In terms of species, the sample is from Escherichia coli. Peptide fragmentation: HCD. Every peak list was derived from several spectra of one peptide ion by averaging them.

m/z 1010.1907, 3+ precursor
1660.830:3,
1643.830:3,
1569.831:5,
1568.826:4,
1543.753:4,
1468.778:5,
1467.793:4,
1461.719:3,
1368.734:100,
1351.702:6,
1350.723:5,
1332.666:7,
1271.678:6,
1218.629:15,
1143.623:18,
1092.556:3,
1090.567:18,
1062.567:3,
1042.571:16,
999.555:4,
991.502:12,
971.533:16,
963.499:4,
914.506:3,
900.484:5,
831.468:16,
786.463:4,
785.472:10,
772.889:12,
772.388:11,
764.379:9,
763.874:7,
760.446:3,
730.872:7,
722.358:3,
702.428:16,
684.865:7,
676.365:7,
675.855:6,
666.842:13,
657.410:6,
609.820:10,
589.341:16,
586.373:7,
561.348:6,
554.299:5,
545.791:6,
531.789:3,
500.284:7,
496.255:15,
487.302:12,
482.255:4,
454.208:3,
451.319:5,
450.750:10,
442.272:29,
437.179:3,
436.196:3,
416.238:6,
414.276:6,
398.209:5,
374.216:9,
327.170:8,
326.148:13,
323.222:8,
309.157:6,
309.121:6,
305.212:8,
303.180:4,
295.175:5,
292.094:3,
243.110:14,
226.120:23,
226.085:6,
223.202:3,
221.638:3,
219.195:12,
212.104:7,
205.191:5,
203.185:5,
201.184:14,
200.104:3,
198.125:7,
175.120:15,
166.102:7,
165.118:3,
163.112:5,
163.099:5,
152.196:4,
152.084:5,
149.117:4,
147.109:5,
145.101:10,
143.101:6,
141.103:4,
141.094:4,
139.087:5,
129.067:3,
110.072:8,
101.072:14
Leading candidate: (+304.21)-HFIEC(+57.02)VQNQTVPQTAGEQAVLAQR
ID confidence: 0.99
PTMs: an iTRAQ 8-plex tag on the N-terminus and carbamidomethylation on C5 | Elemental formula: C123[13C]7H210N39[15N]O41S | Share of listed intensity explained: 73% | From protein: Putative oxidoreductase YceM (yceM, P75931) | Protein positions: 272-295 | Species: Escherichia coli | Order not fixed by the main ion series: none
Peaks accounted for:
101.07  imm. Q
110.07  imm. H
129.07  AG internal
175.12  y1+
198.13  PQ-CO internal
200.10  QA internal
221.64  b1++
226.12  PQ internal
243.11  QN internal
295.18  b2++
303.18  y2+
305.21  intact tag
309.16  PQT-H2O internal
327.17  PQT internal
374.22  y3+
398.21  PQTA internal
414.28  a1+
416.24  b4++
442.27  b1+
487.30  y4+
496.26  b5++
545.79  b6++
561.35  a2+
586.37  y5+
589.34  b2+
609.82  b7++
657.41  y6+
666.84  b8++
675.86  y13-H2O++
676.37  y13-NH3++
684.87  y13++
702.43  b3+
722.36  b9-NH3++
730.87  b9++
772.39  b10-H2O++
772.89  b10-NH3++
785.47  y7+
786.46  y7+ isotope
831.47  b4+
914.51  y8+
963.50  a5+
971.53  y9+
991.50  b5+
1042.57  y10+
1062.57  a6+
1090.57  b6+
1143.62  y11+
1218.63  b7+
1271.68  y12+
1332.67  b8+
1350.72  y13-H2O+
1351.70  y13-NH3+
1368.73  y13+
1467.79  y14+
1468.78  y14+ isotope
1543.75  b10-H2O+
1568.83  y15+
1569.83  y15+ isotope
1643.83  b11-NH3+
1660.83  b11+